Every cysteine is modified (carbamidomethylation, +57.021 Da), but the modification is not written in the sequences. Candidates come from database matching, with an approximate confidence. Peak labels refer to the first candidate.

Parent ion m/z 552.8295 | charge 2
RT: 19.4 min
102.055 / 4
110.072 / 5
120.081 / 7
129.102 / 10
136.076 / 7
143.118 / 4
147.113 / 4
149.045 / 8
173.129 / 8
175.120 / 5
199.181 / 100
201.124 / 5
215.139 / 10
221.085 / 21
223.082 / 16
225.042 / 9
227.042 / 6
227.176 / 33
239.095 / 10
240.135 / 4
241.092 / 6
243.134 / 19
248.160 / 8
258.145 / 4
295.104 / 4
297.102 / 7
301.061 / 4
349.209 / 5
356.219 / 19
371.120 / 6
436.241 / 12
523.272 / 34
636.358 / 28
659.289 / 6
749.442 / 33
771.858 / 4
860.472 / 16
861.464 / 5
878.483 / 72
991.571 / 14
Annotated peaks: y1 +K 147.113, y2 +T 248.160, y3 +T 349.209, y4 +S 436.241, y5 +S 523.272, y6 +I 636.358, y7 +L 749.442, y8 +E 878.483, y9 +I 991.571, b2 +II 227.176, b3 +E 356.219, y1-H2O 129.102, y8-H2O 860.472, y8-NH3 861.464, a2 199.181, internal-IS-CO 173.129, internal-IS 201.124, internal-IE-CO 215.139, internal-IE 243.134, E immonium 102.055
ID: IIELISSTTK
Probability correct: 99%
Runners-up: none in contention
Modifications: none
Intensity explained: 75%
Bonds covered: 9 of 9
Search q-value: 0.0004
Organism: Saccharomyces cerevisiae

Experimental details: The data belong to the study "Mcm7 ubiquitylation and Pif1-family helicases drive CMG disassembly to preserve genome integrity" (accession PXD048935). The sample under study is from Saccharomyces cerevisiae. Sample conditions: strain: W303 background; material: cell extract immunoprecipitate; time: mid S-phase; extract: IgG immunoprecipitation, gel lane cut into 40 slices. Proteolysis was carried out with trypsin. The mass spectrometer used for acquisition was Orbitrap Exploris 480.